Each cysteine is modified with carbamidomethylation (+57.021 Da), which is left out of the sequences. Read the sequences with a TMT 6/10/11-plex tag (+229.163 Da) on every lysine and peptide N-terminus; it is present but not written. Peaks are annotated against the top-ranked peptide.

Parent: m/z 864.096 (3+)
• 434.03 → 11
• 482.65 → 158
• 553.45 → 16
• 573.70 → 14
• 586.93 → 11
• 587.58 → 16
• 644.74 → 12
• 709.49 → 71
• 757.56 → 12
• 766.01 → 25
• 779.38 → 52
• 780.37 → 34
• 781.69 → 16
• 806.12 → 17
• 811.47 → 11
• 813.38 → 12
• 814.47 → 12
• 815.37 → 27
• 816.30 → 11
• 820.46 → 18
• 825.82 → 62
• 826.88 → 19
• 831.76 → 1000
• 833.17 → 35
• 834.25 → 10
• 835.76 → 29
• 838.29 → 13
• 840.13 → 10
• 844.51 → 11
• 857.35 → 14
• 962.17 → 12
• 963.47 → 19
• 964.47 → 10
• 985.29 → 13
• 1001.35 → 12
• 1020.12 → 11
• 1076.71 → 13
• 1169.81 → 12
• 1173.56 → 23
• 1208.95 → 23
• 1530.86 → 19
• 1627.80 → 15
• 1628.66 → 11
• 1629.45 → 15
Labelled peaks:
* 779.38 = y6
* 482.65 = b4^2
* 1208.95 = b16^2
* 831.76 = precursor-98^3
Best candidate: TCKDPIEDINS(+79.97)PEHIQR
Assignment confidence: 98%
Other possibilities: none close
Modified residues: phosphorylation on S11; Elemental formula: C101[13C]8H179N28[15N]2O38PS; Theoretical neutral mass: 2589.2664 Da; Bond coverage: 3 of 16; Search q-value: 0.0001; Organism: Mus musculus; Observed mass: 2589.266 Da; Order not shown by the fragments: T1-D4, P5-S11, P12-Q16

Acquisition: Sample source (organism): Mus musculus. Experimental condition: material: striatum; treatment: L-DOPA; extract: phosphopeptide enrichment (Fe-NTA). Digestion was done with trypsin. Acquisition: CID on Orbitrap Fusion. Fragment masses are of low resolution, good to about 0.5 m/z.